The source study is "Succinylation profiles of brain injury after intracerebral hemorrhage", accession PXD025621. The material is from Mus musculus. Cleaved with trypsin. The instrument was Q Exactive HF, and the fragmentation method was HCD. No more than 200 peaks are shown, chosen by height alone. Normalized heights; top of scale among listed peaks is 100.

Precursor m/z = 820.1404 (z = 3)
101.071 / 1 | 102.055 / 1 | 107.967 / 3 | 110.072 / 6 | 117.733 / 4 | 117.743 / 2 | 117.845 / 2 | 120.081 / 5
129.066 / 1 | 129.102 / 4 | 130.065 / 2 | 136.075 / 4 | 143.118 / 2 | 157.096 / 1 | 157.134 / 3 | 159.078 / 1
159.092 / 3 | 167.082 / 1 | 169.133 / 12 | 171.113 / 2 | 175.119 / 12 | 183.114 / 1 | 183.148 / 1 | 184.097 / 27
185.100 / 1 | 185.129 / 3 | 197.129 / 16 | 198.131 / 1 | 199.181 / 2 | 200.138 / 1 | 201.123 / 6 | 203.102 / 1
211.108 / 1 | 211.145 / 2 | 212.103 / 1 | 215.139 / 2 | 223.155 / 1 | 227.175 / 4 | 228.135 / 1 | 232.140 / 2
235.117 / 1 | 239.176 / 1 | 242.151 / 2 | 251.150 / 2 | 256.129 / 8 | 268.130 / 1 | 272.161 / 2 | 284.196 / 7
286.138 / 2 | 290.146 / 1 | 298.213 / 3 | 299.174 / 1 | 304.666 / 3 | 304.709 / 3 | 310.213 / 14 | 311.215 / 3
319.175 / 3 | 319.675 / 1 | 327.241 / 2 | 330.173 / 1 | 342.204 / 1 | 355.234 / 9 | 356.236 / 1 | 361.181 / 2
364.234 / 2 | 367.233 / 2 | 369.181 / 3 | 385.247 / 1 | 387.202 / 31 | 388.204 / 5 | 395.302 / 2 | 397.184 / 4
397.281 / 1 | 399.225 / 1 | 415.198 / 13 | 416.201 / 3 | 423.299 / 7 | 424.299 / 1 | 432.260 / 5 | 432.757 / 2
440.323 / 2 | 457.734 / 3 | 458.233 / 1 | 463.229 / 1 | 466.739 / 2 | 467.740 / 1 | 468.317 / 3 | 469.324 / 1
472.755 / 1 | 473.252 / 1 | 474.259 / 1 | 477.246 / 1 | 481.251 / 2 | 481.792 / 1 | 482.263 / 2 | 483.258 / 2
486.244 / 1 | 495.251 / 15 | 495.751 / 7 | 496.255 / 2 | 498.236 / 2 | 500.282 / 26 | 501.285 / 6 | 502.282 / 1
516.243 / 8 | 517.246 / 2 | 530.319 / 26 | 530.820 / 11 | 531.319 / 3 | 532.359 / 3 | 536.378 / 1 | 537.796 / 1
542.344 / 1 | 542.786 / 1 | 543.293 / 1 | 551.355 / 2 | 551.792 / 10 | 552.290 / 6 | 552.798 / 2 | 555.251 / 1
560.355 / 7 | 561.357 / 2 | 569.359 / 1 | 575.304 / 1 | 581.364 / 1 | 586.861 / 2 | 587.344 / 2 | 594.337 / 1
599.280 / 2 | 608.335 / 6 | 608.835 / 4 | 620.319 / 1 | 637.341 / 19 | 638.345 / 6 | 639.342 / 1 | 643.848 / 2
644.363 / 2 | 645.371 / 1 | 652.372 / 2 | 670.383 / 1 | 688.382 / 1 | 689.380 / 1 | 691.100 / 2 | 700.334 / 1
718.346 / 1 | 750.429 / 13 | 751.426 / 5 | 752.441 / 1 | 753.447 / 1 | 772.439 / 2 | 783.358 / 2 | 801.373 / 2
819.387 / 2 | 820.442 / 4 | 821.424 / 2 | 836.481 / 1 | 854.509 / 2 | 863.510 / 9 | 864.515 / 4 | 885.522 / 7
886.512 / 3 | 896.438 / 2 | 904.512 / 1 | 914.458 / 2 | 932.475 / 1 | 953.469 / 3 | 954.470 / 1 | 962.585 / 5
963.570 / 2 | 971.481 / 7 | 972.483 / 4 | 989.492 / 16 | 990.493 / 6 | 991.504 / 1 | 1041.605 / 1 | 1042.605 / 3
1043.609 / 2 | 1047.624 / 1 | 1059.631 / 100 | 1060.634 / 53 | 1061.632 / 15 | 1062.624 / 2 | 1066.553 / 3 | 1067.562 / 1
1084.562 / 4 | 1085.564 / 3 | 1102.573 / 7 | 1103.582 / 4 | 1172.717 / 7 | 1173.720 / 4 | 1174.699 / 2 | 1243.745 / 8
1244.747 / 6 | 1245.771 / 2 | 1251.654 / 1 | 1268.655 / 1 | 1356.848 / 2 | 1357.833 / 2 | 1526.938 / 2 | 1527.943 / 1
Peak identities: H immonium at 110.07; LG-CO internal at 143.12; LA-CO internal at 157.13; W immonium at 159.09; PV-CO internal at 169.13; LG internal at 171.11; y1 at 175.12; IP-CO internal at 183.15; LA internal at 185.13; PV internal at 197.13; PV internal iso1 at 198.13; LL-CO internal at 199.18; a1 at 201.12; TT internal at 203.10; IP internal at 211.15; TL internal at 215.14; IH-CO internal at 223.16; LL internal at 227.18; HP internal at 235.12; IH internal at 251.15; TLG internal at 272.16; LGL internal at 284.20; y2 at 290.15; LLA internal at 298.21; IPV internal at 310.21; IPV internal iso1 at 311.22; y5^2 at 319.18; y5^2 iso1 at 319.68; GLLA internal at 355.23; GLLA internal iso1 at 356.24; IIH internal at 364.23; TLGL internal at 385.25; a2 at 387.20; a2 iso1 at 388.20; b2-H2O at 397.18; LGLL internal at 397.28; b2 at 415.20; b2 iso1 at 416.20; IPVI internal at 423.30; IPVI internal iso1 at 424.30; y7^2 at 432.26; y7^2 iso1 at 432.76; b7-H2O^2 at 457.73; b7-H2O^2 iso1 at 458.23; HPID internal at 463.23; b7^2 at 466.74; y8^2 at 481.79; y4-NH3 at 483.26; b8-H2O^2 at 486.24; b8^2 at 495.25; b8^2 iso1 at 495.75; b8^2 iso2 at 496.26; b3-H2O at 498.24; y4 at 500.28; y4 iso1 at 501.29; b3 at 516.24; b3 iso1 at 517.25; y9^2 at 530.32; y9^2 iso1 at 530.82; y9^2 iso2 at 531.32; b9-H2O^2 at 542.79; b9^2 at 551.79; b9^2 iso1 at 552.29; PVIIH internal at 560.36; PVIIH internal iso1 at 561.36; y10^2 at 586.86; b4-H2O at 599.28; b10^2 at 608.34; b10^2 iso1 at 608.84; y5-NH3 at 620.32; y5 at 637.34; y5 iso1 at 638.35; y5 iso2 at 639.34; b11^2 at 643.85; b5-H2O at 700.33; b5 at 718.35; y6 at 750.43; y6 iso1 at 751.43; b6-H2O at 801.37; y7 at 863.51; y7 iso1 at 864.52; b7-H2O at 914.46; b7 at 932.48; y8 at 962.59; y18-NH3^2 at 963.57; b8-H2O at 971.48; b8-H2O iso1 at 972.48; b8 at 989.49; b8 iso1 at 990.49; b8 iso2 at 991.50; y9-NH3 at 1042.61; y9-NH3 iso1 at 1043.61; y9 at 1059.63; y9 iso1 at 1060.63; y9 iso2 at 1061.63; b9-H2O at 1084.56; b9-H2O iso1 at 1085.56; b9 at 1102.57; b9 iso1 at 1103.58; y10 at 1172.72; y10 iso1 at 1173.72; y11 at 1243.75; y11 iso1 at 1244.75; y14 at 1526.94; y14 iso1 at 1527.94
Candidate sequences:
#1 K[Succinyl]WTTTTLGLLAIPVIIHPIDR (confident, 99%)
Modifications: succinylation on K1
Formula: C115H188N28O31
Error: -0.1 ppm
Intensity explained: 77%
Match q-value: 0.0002
Protein's organism: Mus musculus
Residues the ladder does not order: K1-W2, T6-L7, P18-I19